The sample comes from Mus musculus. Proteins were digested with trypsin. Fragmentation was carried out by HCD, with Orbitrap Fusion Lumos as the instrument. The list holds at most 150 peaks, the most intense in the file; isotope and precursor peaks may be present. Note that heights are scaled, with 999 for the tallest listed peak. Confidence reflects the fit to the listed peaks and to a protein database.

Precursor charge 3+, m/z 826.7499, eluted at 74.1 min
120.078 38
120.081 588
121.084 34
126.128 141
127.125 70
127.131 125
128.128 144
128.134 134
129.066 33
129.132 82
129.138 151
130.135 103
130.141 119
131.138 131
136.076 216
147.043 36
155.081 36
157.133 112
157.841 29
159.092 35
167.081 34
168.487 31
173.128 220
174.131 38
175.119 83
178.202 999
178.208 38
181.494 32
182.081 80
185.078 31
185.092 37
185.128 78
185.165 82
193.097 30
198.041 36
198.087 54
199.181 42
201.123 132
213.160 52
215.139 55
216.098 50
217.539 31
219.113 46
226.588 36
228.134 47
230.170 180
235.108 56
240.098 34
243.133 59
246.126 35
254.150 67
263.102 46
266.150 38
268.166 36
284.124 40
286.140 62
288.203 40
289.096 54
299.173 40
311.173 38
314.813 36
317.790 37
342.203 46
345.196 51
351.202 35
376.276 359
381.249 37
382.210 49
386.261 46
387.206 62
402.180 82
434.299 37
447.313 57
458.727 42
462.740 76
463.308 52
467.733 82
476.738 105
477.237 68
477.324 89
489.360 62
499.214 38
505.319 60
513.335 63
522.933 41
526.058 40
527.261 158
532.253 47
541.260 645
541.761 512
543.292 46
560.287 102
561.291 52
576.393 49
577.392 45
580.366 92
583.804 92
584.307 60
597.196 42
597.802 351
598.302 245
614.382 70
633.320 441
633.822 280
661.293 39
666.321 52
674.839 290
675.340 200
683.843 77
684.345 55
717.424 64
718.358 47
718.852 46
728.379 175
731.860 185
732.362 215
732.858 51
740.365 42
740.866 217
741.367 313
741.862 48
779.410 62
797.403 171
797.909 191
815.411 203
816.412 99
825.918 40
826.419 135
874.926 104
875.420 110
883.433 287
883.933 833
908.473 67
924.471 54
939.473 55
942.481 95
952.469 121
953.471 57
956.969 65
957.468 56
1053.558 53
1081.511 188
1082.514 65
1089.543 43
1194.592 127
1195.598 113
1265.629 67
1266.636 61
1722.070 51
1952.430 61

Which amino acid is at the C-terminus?
Y, that is, tyrosine.

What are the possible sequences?
(tmt)-DQSPASHEIATNLGDFAISLY 99%

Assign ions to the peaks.
b8²⁺ at 541.260 | imm(F) at 120.081 | b8²⁺+i at 541.761 | b10²⁺ at 633.320 | b9²⁺ at 597.802 | b12²⁺+i at 741.367 | b11-H2O²⁺ at 674.839 | b15²⁺ at 883.433 | b10²⁺+i at 633.822 | b9²⁺+i at 598.302 | int IS-CO at 173.128 | b12²⁺ at 740.866 | imm(Y) at 136.076 | b12-H2O²⁺+i at 732.362 | b6 at 815.411 | b11-H2O²⁺+i at 675.340 | b13²⁺+i at 797.909 | b8 at 1081.511 | b12-H2O²⁺ at 731.860 | tag ion at 230.170 | b5 at 728.379 | b13²⁺ at 797.403 | tag reporter at 129.138 | tag reporter at 128.128 | tag reporter at 126.128 | tag reporter at 128.134 | int IS at 201.123 | tag reporter at 131.138 | b9 at 1194.592 | tag reporter at 127.131 | b7 at 952.469 | tag reporter at 130.141 | b9+i at 1195.598 | int IA-CO at 157.133 | b7²⁺ at 476.738 | b15-NH3²⁺ at 874.926 | tag reporter at 130.135 | b3 at 560.287 | b6+i at 816.412 | b7-H2O²⁺ at 467.733 | tag reporter at 129.132 | y1 at 182.081 | int IA at 185.128 | b11²⁺ at 683.843 | tag reporter at 127.125 | b7²⁺+i at 477.237 | b10 at 1265.629 | b8+i at 1082.514 | b16²⁺ at 956.969 | int LGD at 286.140 | b10+i at 1266.636 | int EI at 243.133 | b7+i at 953.471 | b16²⁺+i at 957.468 | int DF-CO at 235.108 | b11²⁺+i at 684.345 | int EI-CO at 215.139 | a7 at 924.471 | int QS-H2O at 198.087 | b3+i at 561.291 | b1 at 345.196 | b12-H2O²⁺+2i at 732.858 | int QS at 216.098 | b8-H2O²⁺ at 532.253 | int NL at 228.134 | int FA at 219.113 | int DF at 263.102 | int IS-CO+i at 174.131 | int SP at 185.092 | int SP-H2O at 167.081 | imm(F)+i at 121.084

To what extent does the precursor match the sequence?
Error in ppm: +0.1 (calculated m/z 826.7499).

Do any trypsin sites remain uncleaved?
Missed cleavages: none.

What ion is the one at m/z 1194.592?
The ion observed at m/z 1194.592 is b9. It represents the first 9 residues (DQSPASHEI), charge 1+.

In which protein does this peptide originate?
Alpha-1-antitrypsin 1-1 (Serpina1a, P07758), residues 36 to 56; the same sequence is also encoded elsewhere (other genes: 3).